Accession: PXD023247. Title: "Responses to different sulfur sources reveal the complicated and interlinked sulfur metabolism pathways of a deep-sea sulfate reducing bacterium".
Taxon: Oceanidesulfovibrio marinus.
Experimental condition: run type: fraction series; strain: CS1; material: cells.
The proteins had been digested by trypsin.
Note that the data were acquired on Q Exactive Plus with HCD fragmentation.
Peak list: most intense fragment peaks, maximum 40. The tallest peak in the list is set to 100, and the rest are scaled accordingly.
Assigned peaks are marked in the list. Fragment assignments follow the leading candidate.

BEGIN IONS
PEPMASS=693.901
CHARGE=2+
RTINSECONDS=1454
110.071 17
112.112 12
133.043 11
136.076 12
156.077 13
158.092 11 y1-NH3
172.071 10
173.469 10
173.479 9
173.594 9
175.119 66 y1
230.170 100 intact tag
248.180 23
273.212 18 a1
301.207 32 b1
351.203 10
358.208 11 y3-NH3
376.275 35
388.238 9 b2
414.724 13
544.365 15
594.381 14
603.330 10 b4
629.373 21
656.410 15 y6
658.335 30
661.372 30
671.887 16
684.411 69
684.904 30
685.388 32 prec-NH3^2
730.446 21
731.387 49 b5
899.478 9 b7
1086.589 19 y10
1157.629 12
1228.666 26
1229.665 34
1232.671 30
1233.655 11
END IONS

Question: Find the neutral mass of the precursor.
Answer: 1385.787 Da. Working: subtract the proton mass 1.00728 from the m/z, then multiply by 2.

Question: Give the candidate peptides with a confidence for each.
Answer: (+229.16)-ASNTQPALSLR (0.99)

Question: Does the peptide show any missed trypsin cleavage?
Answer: Count: 0.

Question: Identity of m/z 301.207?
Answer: m/z: 301.207 | Ion: b1 | Description: the first residue (A), charge 1+